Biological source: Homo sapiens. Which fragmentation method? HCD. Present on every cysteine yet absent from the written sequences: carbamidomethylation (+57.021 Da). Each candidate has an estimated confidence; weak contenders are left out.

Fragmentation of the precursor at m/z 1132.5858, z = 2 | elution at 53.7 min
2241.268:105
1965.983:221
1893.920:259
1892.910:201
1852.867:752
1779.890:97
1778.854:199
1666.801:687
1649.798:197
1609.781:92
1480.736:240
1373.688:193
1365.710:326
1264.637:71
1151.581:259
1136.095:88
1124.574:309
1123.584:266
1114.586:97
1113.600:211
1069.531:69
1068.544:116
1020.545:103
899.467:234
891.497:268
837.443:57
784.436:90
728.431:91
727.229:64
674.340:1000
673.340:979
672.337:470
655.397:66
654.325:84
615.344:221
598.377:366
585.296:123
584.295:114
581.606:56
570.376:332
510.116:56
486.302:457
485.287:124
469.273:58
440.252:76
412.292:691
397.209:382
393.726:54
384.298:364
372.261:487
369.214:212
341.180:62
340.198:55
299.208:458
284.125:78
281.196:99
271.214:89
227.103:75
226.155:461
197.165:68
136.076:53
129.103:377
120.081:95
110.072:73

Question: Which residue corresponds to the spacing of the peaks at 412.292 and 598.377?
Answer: The spacing of 186.085 matches tryptophan (W), whose residue mass is 186.079.

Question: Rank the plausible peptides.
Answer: KGIIWGEDTLMEYLENPKK
Estimated confidence: 0.99

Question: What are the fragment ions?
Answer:
  372.261 y3
  486.302 y4
  615.344 y5
  728.431 y6
  891.497 y7
  1020.545 y8
  1151.581 y9
  1264.637 y10
  1365.710 y11
  1480.736 y12
  1609.781 y13
  1666.801 y14
  1852.867 y15
  1965.983 y16
  1068.544 y18 2+
  299.208 b3
  412.292 b4
  598.377 b5
  655.397 b6
  784.436 b7
  899.467 b8
  1113.600 b10
  1373.688 b12
  1649.798 b14
  1778.854 b15
  1892.910 b16
  129.103 y1-H2O
  469.273 y4-NH3
  674.340 y11-H2O 2+
  281.196 b3-H2O
  271.214 a3
  384.298 a4
  570.376 a5
  1123.584 precursor-H2O 2+
  226.155 PK internal
  340.198 NPK internal
  136.076 immonium Y
  1893.920 b16 isotope